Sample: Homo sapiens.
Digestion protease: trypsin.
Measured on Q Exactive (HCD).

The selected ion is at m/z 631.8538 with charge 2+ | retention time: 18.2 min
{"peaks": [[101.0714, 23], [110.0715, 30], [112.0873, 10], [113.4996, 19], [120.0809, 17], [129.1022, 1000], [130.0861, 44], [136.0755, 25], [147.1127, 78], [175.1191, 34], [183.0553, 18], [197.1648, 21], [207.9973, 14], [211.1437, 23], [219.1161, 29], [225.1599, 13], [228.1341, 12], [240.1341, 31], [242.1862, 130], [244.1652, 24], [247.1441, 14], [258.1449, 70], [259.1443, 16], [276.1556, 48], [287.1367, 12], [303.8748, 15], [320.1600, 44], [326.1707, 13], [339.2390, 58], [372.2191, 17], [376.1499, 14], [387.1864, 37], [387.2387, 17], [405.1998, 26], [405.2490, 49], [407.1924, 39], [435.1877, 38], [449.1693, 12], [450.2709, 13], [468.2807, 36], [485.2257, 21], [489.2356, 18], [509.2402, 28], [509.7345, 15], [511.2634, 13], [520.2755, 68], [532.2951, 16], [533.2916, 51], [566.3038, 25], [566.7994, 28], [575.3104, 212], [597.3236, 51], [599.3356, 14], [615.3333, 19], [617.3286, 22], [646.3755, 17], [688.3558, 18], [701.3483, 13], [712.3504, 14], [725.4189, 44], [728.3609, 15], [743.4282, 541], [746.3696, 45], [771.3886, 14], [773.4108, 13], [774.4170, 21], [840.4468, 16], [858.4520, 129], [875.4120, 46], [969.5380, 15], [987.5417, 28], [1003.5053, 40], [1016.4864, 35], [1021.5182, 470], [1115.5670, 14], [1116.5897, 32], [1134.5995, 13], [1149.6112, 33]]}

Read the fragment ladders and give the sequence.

In neutral form, the 2+ precursor at m/z 631.8538 has a mass of 1261.693 Da.

From a start of water plus a proton (19.018), the y ions read from the C-terminal end:
y1 147.1127: +128.0949 = K
y2 276.1556: +129.0429 = E
y3 405.1998: +129.0442 = E
y4 533.2916: +128.0918 = K
y5 646.3755: +113.0839 = L/I
y6 743.4282: +97.0527 = P
y7 858.4520: +115.0238 = D
y8 1021.5182: +163.0662 = Y
y9 1149.6112: +128.0930 = K
MH+ minus the last y ion: 113.09 = L/I

b-ion ladder, read starting at the N-terminus, from a single proton (1.007):
b2 242.1862: +241.1789 = possibly K + L/I (order not shown)
b3 405.2490: +163.0628 = Y
b4 520.2755: +115.0265 = D
b5 617.3286: +97.0531 = P
b 987.5417: +370.2131 = a gap of unknown composition
b 1116.5897: +129.0480 = E
Spacing between the final b ion and MH+ minus water: 128.10 = K

The matched peptide reads IKYDPLKEEK and has a calculated mass of 1261.692 Da. Note that the steps do not separate L from I.

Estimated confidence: very strong
Assigned peaks:
| m/z | ion |
|---|---|
| 129.1022 | y1-H2O |
| 743.4282 | y6 |
| 1021.5182 | y8 |
| 575.3104 | y9++ |
| 242.1862 | b2 |
| 858.4520 | y7 |
| 147.1127 | y1 |
| 258.1449 | y2-H2O |
| 520.2755 | b4 |
| 339.2390 | int(PLK) |
| 533.2916 | y4 |
| 597.3236 | int(PLKEE) |
| 405.2490 | b3 |
| 276.1556 | y2 |
| 725.4189 | y6-H2O |
| 130.0861 | y1-NH3 |
| 1003.5053 | y8-H2O |
| 407.1924 | int(KYD) |
| 387.1864 | y3-H2O |
| 468.2807 | int(PLKE) |
| 1149.6112 | y9 |
| 1116.5897 | b9 |
| 987.5417 | b8 |
| 566.7994 | y9-NH3++ |
| 405.1998 | y3 |
| 136.0755 | Y immonium |
| 566.3038 | y9-H2O++ |
| 211.1437 | int(PL) |
| 617.3286 | b5 |
| 489.2356 | int(YDPL) |
| 387.2387 | b3-H2O |
| 372.2191 | y6++ |
| 646.3755 | y5 |
| 840.4468 | y7-H2O |
| 969.5380 | b8-H2O |
| 376.1499 | int(YDP) |
| 511.2634 | y8++ |
| 326.1707 | int(DPL) |
| 225.1599 | b2-NH3 |